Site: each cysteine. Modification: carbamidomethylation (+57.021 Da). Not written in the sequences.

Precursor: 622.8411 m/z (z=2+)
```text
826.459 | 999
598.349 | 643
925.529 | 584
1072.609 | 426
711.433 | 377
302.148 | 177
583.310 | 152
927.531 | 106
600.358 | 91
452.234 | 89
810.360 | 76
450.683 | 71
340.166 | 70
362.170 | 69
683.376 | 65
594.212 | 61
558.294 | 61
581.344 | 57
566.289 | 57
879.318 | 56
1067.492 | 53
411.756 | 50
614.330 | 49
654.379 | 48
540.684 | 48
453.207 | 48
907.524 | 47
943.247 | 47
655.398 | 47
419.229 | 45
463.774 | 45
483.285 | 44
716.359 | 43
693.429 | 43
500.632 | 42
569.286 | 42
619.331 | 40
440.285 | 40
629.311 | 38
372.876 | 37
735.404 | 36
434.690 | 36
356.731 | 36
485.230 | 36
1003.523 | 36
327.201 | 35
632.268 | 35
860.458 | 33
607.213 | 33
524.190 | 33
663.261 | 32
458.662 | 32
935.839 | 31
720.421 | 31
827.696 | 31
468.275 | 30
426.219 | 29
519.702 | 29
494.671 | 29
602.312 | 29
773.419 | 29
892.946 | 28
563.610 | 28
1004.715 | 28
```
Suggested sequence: ATFVDLPSGLPK
Posterior probability: 0.90
Modifications: none
Formula: C58H93N13O17
Precursor mass error: -10.9 ppm
Bonds covered: 5 of 11
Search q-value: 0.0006
Interpreted peaks:
ion	m/z
y8	826.459
y6	598.349
y9	925.529
y10	1072.609
y7	711.433
b3-H2O	302.148
internal-FVD	362.170
p-NH3²⁺	614.330
y9-H2O	907.524
b4	419.229
y5-H2O	483.285
y7-H2O	693.429

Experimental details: Digest: trypsin. Acquired on timsTOF Pro.